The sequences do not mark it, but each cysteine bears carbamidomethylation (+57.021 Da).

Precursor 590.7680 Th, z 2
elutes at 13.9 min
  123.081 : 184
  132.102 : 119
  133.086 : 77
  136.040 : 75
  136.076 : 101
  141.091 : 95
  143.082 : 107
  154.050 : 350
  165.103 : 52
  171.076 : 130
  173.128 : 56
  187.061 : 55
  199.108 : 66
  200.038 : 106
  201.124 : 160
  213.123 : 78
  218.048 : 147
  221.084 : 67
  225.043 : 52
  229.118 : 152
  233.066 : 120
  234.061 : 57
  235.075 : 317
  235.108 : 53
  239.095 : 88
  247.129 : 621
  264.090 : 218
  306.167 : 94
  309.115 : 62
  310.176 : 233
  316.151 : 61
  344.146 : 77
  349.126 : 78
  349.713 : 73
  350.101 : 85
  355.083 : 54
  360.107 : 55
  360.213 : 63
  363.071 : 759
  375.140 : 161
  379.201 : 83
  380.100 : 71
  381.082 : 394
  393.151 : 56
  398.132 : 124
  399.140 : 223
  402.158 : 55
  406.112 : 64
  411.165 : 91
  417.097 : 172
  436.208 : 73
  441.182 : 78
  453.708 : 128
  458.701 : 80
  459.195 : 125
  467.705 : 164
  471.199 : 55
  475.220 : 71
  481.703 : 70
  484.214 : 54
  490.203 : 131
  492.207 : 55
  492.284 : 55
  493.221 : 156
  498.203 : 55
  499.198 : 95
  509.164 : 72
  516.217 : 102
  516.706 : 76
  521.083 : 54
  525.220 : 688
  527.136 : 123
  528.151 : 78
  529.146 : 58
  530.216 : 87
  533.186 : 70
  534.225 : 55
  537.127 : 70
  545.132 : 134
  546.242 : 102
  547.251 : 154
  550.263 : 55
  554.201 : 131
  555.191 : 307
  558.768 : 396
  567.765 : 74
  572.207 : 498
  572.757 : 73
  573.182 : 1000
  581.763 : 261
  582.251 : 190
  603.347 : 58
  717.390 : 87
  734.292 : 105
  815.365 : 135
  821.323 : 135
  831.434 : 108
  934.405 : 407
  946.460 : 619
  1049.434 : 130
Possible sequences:
1. SM(ox)DNNRSLDL, probability 0.98
Modifications: oxidation on M2; Theoretical neutral mass: 1179.5190 Da; Cleavages seen: 9 of 9; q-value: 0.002; Precursor neutral mass: 1179.521 Da
Fragment assignments: 132.102 is y(1) | 171.076 is b(2)-CH4SO | 229.118 is y(2)-H2O | 235.075 is b(2) | 247.129 is y(2) | 316.151 is int(SLD) | 350.101 is b(3) | 360.213 is y(3) | 402.158 is b(7)-H2O^2+ | 411.165 is b(7)^2+ | 458.701 is b(8)-H2O^2+ | 459.195 is b(8)-NH3^2+ | 467.705 is b(8)^2+ | 516.217 is b(9)-H2O^2+ | 516.706 is b(9)-NH3^2+ | 525.220 is b(9)^2+ | 547.251 is y(9)^2+ | 558.768 is prec-CH4SO^2+ | 581.763 is prec-H2O^2+ | 582.251 is prec-NH3^2+ | 603.347 is y(5) | 717.390 is y(6) | 734.292 is b(6) | 821.323 is b(7) | 831.434 is y(7) | 934.405 is b(8) | 946.460 is y(8) | 1049.434 is b(9)

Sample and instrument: Derived from Homo sapiens. The sample: strain: A375; material: melanoma cells; genotype: wild type; extract: MHC class I immunopeptides (mild acid elution); method: Orbitrap Astral, data dependent acquisition. There was no protease digestion in this experiment. The peptide ions were fragmented by HCD.